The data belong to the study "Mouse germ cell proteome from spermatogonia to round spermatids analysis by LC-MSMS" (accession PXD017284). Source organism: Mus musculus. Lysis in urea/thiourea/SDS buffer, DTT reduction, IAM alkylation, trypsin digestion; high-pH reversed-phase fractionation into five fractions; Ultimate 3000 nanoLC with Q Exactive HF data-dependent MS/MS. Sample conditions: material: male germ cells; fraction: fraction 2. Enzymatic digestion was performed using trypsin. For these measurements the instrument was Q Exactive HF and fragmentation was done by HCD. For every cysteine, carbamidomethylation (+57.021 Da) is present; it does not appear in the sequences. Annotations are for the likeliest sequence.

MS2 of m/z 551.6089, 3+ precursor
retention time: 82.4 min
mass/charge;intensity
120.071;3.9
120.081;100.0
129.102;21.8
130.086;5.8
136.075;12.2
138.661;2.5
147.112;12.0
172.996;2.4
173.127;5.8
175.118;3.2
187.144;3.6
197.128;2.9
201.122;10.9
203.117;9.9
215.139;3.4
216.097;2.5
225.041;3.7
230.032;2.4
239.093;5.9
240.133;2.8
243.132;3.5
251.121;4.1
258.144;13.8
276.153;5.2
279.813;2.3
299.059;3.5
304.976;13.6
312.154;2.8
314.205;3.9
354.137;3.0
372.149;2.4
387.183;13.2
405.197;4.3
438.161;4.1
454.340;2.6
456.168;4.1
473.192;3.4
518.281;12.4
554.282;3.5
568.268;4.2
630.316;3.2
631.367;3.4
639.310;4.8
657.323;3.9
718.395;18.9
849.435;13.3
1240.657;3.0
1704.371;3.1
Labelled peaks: immonium F = 120.081, y1-H2O+ = 129.102, y1-NH3+ = 130.086, y1+ = 147.112, int(SL-CO) = 173.127, int(TL-CO) = 187.144, int(TL-H2O) = 197.128, int(SL) = 201.122, int(TL) = 215.139, int(LE) = 243.132, y2-H2O+ = 258.144, y2+ = 276.153, int(SLL) = 314.205, b4-H2O+ = 354.137, b4+ = 372.149, y3-H2O+ = 387.183, y3+ = 405.197, b5-NH3+ = 456.168, b5+ = 473.192, y4+ = 518.281, b6-H2O+ = 568.268, y5+ = 631.367, b7-H2O+ = 639.310, b7+ = 657.323, y6+ = 718.395, y7+ = 849.435
Peptide matches:
1. QGADTLAFMSLLEEK: 0.99
Modified residues: none | Precursor mass error: -4.7 ppm | Organism: Mus musculus | Measured neutral mass: 1651.805 Da